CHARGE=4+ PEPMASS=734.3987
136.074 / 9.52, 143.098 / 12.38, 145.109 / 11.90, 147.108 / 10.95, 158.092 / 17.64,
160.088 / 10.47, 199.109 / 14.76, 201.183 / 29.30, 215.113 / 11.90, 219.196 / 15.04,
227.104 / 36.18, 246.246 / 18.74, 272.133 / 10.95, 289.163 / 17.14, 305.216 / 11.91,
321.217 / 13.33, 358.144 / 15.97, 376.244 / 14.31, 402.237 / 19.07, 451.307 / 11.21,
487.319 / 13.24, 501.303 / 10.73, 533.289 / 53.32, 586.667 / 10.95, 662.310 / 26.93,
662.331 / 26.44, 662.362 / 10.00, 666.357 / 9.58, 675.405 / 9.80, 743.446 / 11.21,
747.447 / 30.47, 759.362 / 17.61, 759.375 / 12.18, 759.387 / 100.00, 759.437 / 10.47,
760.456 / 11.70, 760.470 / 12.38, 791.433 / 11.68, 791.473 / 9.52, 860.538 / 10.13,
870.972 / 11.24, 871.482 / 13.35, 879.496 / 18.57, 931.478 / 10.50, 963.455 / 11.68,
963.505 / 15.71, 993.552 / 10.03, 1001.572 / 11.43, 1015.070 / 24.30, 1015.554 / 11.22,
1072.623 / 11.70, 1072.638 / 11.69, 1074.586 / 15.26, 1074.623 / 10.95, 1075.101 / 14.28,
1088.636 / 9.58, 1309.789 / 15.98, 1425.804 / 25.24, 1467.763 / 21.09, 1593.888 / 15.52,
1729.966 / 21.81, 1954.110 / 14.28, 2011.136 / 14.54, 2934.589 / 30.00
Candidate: [iTRAQ8plex]-AIRDAGLAVRDVSELTGFPEMLGGR (good, 90%)
Matched intensity: 52%; Bonds covered: 11 of 24; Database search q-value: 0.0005; Source protein: Bifunctional purine biosynthesis protein ATIC (Atic, Q9CWJ9); Organism: Mus musculus; Order taken from the database: I2-D4, A5-L7, V9-E14, L15-T16, M21-L22, G23-R25
Peak identities:
mz,ion
158.09,y1-17
199.11,internal-PE-28
215.11,y2-17
227.10,internal-PE
272.13,y3-17
289.16,y3
305.22,cleaved tag
358.14,internal-PEM
376.24,b1
501.30,b7^2
533.29,y5
586.67,b14^3
662.33,y6
743.45,b4-17
759.39,y7
760.46,b4
870.97,b14-17^2
871.48,b6-17
879.50,b14^2
963.46,y9
1015.07,b17^2
1072.64,b8
1309.79,b10-18
1425.80,b11-17
1954.11,b16-18
2011.14,b17-18
2934.59,prec

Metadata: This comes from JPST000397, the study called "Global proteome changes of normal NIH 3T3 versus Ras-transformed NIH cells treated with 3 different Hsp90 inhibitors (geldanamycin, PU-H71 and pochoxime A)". Species: Mus musculus. The sample: material: cultured fibroblast cells; time: 24 h treatment; medium: DMEM with 10% fetal bovine serum; mixed in run: normal NIH-3T3 and Ras-transformed NIH-3T3 cells treated with vehicle (DMSO), geldanamycin, PU-H71 or pochoxime A. The protease here was trypsin. Data were collected on TripleTOF 5600.